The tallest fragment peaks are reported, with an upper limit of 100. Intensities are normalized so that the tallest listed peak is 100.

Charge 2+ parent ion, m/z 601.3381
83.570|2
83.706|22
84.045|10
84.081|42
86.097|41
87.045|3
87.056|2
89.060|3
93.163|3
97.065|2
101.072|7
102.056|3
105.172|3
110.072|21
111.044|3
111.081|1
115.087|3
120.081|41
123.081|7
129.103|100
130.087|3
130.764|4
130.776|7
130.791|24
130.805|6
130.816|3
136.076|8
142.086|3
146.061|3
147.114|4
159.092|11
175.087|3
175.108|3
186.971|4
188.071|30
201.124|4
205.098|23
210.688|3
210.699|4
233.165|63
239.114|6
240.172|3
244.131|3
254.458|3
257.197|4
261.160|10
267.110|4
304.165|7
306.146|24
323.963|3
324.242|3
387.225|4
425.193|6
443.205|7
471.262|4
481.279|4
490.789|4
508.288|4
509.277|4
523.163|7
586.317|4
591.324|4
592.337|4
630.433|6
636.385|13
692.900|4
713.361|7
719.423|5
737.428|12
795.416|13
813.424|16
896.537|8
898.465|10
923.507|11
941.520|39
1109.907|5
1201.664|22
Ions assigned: 84.045 (E-H2O immonium), 84.081 (K-NH3 immonium), 86.097 (L/I immonium), 102.056 (E immonium), 110.072 (H immonium), 120.081 (F immonium), 159.092 (W immonium), 205.098 (y1), 233.165 (a2), 239.114 (int HT), 257.197 (int KK), 261.160 (b2), 267.110 (int EH), 306.146 (y2), 425.193 (y3-H2O), 443.205 (y3), 471.262 (y7++), 490.789 (b8-NH3++), 508.288 (int KLEH), 592.337 (precursor-H2O++), 630.433 (b5), 795.416 (y6-H2O), 813.424 (y6), 896.537 (b7), 923.507 (y7-H2O), 941.520 (y7)
Hits:
- FIKKLEHTW: secure, 99%
Modifications: none; Calculated mass: 1200.6655 Da; Precursor error: -3.2 ppm; Bonds covered: 6 of 8; From protein: Phosphatidylinositol 4-phosphate 5-kinase type-1 gamma (PIP5K1C, O60331); Location: 405-413; Species: Homo sapiens; Neutral mass: 1200.662 Da

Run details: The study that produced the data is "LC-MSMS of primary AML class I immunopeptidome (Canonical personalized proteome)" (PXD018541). The origin of the sample is Homo sapiens. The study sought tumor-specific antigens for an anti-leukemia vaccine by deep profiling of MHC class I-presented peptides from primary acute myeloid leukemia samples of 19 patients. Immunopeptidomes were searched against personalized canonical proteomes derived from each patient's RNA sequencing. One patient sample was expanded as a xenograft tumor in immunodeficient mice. Recorded for this sample: material: leukemic blasts; clinical group: acute myeloid leukemia; extract: MHC class I peptides. The peptides were not produced by a protease digestion step. Recorded on Q Exactive HF.